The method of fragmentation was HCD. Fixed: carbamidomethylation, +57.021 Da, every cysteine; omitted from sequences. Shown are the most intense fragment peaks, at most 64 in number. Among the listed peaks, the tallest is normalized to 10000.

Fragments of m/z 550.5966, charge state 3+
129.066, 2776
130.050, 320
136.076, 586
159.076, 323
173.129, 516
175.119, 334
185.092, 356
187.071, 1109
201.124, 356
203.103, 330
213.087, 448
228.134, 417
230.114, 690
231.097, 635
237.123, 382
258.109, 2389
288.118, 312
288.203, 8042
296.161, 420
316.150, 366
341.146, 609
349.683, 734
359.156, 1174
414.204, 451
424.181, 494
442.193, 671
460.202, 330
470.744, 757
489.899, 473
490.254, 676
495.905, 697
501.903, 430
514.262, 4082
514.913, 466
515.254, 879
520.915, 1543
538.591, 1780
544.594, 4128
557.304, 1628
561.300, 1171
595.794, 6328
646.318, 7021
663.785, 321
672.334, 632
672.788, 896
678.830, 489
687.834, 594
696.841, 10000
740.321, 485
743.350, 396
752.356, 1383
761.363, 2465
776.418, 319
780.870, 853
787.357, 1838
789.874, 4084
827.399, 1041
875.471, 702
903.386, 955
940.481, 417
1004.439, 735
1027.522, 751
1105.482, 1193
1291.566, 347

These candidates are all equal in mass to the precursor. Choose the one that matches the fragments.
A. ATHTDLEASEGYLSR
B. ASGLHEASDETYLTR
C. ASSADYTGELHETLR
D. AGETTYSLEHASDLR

Answer D: AGETTYSLEHASDLR. b and y ions matched in the spectrum: 2 for A, 3 for B, 4 for C and 19 for D.

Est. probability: 99%
Fragment assignments: 129.066 = b2 | 136.076 = immonium Y | 159.076 = internal AS | 173.129 = internal SL-CO | 175.119 = y1 | 185.092 = internal TT-H2O | 187.071 = internal GE | 201.124 = internal SL | 203.103 = internal TT | 213.087 = internal ET-H2O | 230.114 = a3 | 231.097 = internal ET | 237.123 = y4-NH3++ | 258.109 = b3 | 288.118 = internal GET | 288.203 = y2 | 316.150 = internal SDL | 341.146 = b4-H2O | 349.683 = y6++ | 359.156 = b4 | 414.204 = y7++ | 442.193 = b5-H2O | 460.202 = b5 | 470.744 = y8++ | 514.262 = y9++ | 544.594 = precursor-H2O+++ | 561.300 = y5 | 595.794 = y10++ | 646.318 = y11++ | 672.788 = b13-H2O++ | 687.834 = y12-H2O++ | 696.841 = y12++ | 752.356 = y13-H2O++ | 761.363 = y13++ | 780.870 = y14-H2O++ | 789.874 = y14++ | 827.399 = y7 | 940.481 = y8 | 1027.522 = y9